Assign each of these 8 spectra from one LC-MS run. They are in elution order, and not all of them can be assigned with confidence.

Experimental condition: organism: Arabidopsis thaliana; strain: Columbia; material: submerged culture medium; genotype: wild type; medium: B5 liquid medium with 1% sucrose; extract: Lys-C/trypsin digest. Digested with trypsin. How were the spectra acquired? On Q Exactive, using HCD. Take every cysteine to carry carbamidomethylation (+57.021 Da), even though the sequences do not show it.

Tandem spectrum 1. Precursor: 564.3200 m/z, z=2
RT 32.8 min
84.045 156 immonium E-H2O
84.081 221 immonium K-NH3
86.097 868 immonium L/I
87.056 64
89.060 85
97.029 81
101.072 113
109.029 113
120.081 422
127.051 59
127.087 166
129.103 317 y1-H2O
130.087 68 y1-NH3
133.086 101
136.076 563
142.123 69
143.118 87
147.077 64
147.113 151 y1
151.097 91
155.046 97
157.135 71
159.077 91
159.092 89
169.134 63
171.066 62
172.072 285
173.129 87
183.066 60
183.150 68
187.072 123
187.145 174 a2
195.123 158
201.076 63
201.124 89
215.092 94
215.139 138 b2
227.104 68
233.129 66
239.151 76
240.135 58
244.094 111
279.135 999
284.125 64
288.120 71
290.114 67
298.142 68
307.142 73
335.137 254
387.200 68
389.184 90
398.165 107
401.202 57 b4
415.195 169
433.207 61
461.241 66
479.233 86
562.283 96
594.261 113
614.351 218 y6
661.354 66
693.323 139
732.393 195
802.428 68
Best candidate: ITGEIPAEIGK (confidence 0.90)
Modifications: none
Precursor error: +1.8 ppm
Explained intensity: 26%

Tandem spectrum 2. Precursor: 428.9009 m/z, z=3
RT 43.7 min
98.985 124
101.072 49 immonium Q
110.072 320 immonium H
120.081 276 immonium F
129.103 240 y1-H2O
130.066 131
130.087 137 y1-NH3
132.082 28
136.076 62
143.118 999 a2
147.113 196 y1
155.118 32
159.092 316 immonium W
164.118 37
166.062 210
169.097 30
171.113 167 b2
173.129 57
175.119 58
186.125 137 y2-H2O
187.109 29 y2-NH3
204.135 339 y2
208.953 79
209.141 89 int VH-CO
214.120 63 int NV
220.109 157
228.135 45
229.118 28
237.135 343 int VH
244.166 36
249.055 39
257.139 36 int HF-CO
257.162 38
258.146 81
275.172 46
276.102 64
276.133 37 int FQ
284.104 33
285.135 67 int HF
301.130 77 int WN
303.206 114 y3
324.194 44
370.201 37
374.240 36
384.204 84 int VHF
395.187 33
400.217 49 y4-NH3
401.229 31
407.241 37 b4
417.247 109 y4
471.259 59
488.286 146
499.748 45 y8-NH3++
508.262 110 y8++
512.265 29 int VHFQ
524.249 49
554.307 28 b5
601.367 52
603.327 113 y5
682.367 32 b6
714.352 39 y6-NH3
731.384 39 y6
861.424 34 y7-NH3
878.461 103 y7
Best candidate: GLVHFQWNVGK (confidence 0.99)
Modifications: none
Precursor error: +2.6 ppm
Explained intensity: 72%

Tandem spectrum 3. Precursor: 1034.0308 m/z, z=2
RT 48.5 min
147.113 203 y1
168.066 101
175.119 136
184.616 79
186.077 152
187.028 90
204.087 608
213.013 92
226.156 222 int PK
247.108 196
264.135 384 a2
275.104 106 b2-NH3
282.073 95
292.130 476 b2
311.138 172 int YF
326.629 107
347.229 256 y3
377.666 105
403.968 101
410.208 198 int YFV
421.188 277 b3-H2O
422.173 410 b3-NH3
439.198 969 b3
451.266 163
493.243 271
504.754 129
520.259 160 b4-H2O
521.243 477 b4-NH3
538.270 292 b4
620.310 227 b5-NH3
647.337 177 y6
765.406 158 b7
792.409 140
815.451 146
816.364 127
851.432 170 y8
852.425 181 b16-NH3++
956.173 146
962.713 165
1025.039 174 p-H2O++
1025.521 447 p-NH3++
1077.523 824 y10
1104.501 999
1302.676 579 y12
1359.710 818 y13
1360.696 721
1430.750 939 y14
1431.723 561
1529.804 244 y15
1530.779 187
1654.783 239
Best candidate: QYFVVAGPKPEGFGQDSLK (confidence 0.99)
Modifications: none
Precursor error: -0.1 ppm
Explained intensity: 62%

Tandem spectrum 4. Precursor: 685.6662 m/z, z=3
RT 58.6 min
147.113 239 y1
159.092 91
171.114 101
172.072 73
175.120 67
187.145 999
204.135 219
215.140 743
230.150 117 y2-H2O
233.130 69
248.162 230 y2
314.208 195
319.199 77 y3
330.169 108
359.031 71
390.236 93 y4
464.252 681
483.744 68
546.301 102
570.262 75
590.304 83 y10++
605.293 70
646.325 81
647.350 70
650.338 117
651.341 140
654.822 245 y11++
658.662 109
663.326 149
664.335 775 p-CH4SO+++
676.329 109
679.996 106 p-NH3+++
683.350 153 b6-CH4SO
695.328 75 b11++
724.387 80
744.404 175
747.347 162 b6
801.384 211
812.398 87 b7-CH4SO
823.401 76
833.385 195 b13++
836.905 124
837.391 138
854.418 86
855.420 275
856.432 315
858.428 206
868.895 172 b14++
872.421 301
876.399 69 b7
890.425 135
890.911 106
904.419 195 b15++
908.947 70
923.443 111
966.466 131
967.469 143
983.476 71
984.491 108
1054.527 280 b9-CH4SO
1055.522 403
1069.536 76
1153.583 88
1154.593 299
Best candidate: RQSM[Oxidation]LDEIERDFEAATK (confidence 0.90)
Modifications: oxidation on M4
Precursor error: +1.4 ppm
Explained intensity: 29%

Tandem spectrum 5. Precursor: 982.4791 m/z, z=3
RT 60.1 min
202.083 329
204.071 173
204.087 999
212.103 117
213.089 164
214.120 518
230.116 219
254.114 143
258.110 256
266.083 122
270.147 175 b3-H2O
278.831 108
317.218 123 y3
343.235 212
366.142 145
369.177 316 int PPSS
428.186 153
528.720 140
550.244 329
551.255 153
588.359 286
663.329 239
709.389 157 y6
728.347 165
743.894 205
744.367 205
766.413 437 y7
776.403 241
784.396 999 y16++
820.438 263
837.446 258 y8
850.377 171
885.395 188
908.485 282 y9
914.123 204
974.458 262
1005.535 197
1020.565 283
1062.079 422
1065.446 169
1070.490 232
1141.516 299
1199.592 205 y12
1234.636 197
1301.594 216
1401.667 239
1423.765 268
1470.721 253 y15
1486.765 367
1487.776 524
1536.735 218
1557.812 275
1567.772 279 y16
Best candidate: VSTVNSMTVLGSSDPPSSGSFAAGYQTGLK (confidence 0.90)
Modifications: none
Precursor error: +1.0 ppm
Explained intensity: 25%

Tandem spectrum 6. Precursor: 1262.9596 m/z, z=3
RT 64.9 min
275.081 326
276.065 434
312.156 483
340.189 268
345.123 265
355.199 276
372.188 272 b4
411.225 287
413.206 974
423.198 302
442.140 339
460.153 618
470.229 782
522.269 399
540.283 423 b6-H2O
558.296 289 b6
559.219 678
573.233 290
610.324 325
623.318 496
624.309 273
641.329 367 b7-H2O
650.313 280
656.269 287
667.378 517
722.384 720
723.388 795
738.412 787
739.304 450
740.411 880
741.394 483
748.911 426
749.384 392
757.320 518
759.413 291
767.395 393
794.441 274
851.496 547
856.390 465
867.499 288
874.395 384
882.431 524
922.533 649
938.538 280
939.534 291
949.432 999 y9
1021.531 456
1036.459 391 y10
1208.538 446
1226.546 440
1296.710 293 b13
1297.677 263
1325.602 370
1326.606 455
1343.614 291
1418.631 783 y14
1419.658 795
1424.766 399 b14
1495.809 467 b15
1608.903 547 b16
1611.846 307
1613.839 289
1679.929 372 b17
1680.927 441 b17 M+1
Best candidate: SVANSVTVKPELAQALASNCGASLPVDASPTVDCTTVG (confidence 0.90)
Modifications: only the fixed ones
Precursor error: +3.1 ppm
Explained intensity: 21%

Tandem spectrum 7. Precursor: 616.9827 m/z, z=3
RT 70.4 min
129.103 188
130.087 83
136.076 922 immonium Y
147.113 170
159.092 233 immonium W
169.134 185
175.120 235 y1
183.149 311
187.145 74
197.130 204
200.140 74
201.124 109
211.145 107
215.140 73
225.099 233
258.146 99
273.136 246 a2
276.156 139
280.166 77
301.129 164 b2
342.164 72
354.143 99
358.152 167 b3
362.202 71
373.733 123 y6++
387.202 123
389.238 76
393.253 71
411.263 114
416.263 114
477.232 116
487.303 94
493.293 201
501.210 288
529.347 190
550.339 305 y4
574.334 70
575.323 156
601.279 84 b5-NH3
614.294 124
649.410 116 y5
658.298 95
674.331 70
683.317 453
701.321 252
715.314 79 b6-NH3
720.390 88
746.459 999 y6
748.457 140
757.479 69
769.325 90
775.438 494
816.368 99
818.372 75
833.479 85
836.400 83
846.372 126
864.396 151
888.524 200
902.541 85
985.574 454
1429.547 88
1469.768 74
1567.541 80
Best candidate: NWGLFNANGEPVYVLR (confidence 0.90)
Modifications: none
Precursor error: -3.0 ppm
Explained intensity: 33%

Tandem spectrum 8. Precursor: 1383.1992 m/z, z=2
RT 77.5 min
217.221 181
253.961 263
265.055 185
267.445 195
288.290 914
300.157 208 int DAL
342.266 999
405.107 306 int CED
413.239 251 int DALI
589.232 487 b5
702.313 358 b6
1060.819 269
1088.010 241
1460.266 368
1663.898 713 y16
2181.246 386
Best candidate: LCEDALIATDPTITSLGSNLEAAVYK (confidence 0.60) or anything else (confidence 0.40)